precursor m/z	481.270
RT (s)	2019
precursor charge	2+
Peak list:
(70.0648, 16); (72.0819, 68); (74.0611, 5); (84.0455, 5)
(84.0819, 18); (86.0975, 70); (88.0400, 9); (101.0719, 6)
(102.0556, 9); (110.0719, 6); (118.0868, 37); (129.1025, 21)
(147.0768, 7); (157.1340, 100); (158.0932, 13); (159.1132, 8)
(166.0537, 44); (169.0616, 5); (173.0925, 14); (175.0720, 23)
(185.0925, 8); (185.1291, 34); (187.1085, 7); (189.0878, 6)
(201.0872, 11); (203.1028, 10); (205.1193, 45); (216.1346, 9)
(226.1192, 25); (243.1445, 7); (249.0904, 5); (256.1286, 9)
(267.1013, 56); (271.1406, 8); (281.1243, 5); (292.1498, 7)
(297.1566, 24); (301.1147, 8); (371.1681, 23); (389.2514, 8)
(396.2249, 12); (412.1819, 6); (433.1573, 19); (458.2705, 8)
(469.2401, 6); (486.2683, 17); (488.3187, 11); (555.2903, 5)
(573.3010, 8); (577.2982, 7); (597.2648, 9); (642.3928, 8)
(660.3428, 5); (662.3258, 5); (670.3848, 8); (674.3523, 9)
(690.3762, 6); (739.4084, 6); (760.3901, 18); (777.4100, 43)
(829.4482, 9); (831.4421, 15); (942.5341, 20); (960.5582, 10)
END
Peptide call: ALSKNGVSSV
Match probability: 99%
Mods: none
Molecular formula: C40H72N12O15
Theoretical neutral mass: 960.5240 Da
Matched intensity: 49%
Bond coverage: 5 of 9
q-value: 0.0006
Measured neutral mass: 960.525 Da
Order not fixed by the main ion series: A1-L2, K4-V7
Fragment ions: {"y1": 118.0868, "y2": 205.1193, "y3": 292.1498, "y7": 690.3762, "y8": 777.4100, "b2": 185.1291, "b7": 670.3848, "y2-H2O": 187.1085, "y8-NH3": 760.3901, "b8-H2O": 739.4084, "a2": 157.1340, "a7": 642.3928, "SS-CO internal": 147.0768, "SS internal": 175.0720, "SK internal": 216.1346, "KN internal": 243.1445, "NGV internal": 271.1406, "imm(V)": 72.0819, "imm(K-NH3)": 84.0819, "imm(L/I)": 86.0975}

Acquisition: Sample: Homo sapiens. Sample details: extract: MHC class I immunoprecipitated peptides. No protease digestion was performed before the peptides were measured. The peptides were measured on orbitrap.